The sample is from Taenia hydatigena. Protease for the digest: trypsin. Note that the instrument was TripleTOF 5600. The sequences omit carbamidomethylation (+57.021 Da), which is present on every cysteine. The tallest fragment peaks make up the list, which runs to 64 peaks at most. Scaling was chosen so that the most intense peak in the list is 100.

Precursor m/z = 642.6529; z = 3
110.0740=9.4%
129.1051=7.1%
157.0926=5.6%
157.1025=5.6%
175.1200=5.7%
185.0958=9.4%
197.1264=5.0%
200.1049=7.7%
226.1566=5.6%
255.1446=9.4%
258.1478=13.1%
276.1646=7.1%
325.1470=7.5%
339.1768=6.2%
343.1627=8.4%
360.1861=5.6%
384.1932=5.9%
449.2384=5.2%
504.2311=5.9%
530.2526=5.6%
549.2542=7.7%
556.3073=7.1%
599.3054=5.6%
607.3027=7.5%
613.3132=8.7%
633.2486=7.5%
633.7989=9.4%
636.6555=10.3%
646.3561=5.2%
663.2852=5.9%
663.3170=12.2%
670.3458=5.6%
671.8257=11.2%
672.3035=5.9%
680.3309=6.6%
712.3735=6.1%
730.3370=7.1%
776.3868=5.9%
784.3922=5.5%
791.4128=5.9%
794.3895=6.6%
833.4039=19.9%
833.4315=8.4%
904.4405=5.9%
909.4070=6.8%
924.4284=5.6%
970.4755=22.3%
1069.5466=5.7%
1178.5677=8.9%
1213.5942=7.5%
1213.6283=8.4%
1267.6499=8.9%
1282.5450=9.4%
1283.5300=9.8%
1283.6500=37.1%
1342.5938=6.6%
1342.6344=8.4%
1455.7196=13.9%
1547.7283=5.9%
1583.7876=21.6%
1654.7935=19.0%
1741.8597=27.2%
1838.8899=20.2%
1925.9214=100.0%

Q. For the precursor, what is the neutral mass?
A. Neutral mass = 3 × (m/z − 1.00728) = 1924.937 Da.

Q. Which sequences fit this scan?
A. SPSAQIEGSVHGLHSYEK 90%

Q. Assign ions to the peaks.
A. y5 at 663.3170; y6 at 776.3868; y7 at 833.4039; y8 at 970.4755; y9 at 1069.5466; y11 at 1213.5942; y11++ at 607.3027; y12 at 1342.6344; y12++ at 671.8257; y13 at 1455.7196; y14 at 1583.7876; y15 at 1654.7935; y16 at 1741.8597; y17 at 1838.8899; b4 at 343.1627; y2-H2O at 258.1478; b4-H2O at 325.1470; p-H2O+++ at 636.6555; H immonium at 110.0740

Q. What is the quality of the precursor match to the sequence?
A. The m/z should be 642.6499 in theory, so the error is +4.7 ppm.

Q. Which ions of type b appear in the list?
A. b4.